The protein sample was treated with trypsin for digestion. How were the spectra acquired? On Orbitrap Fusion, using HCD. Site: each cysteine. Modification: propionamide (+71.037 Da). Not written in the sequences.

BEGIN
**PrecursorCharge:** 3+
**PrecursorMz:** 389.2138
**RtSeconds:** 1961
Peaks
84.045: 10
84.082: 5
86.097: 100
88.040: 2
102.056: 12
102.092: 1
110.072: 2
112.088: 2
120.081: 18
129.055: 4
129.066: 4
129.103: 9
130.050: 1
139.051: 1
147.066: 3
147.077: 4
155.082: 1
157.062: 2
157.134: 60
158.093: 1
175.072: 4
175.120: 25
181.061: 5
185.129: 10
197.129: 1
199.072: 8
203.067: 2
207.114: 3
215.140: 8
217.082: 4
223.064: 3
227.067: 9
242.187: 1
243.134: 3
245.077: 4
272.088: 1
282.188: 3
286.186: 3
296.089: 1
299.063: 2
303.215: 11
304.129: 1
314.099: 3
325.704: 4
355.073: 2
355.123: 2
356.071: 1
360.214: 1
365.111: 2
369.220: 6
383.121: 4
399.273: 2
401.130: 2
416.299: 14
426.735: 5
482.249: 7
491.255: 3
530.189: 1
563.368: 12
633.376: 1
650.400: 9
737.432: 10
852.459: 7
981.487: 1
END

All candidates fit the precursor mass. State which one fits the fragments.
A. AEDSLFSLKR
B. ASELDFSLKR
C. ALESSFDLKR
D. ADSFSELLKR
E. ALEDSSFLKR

Option: E; peptide: ALEDSSFLKR. Tally of matched b and y ions: 5 for A, 5 for B, 8 for C, 3 for D and 13 for E.

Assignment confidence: 99%
Annotated peaks:
Imm-E-H2O 84.045
Imm-K-NH3 84.082
Imm-L/I 86.097
Imm-D 88.040
Imm-E 102.056
Imm-R-NH3 112.088
Imm-F 120.081
SS-CO internal 147.077
SS-H2O internal 157.062
a2 157.134
y1-NH3 158.093
SS internal 175.072
y1 175.120
b2 185.129
DS internal 203.067
LE-CO internal 215.140
ED-CO internal 217.082
ED-H2O internal 227.067
LK internal 242.187
LE internal 243.134
ED internal 245.077
y4²⁺ 282.188
y2-NH3 286.186
y2 303.215
y5²⁺ 325.704
y6-H2O²⁺ 360.214
y6²⁺ 369.220
y3-NH3 399.273
y3 416.299
y7²⁺ 426.735
y8-H2O²⁺ 482.249
y8²⁺ 491.255
y4 563.368
y5-NH3 633.376
y5 650.400
y6 737.432
y7 852.459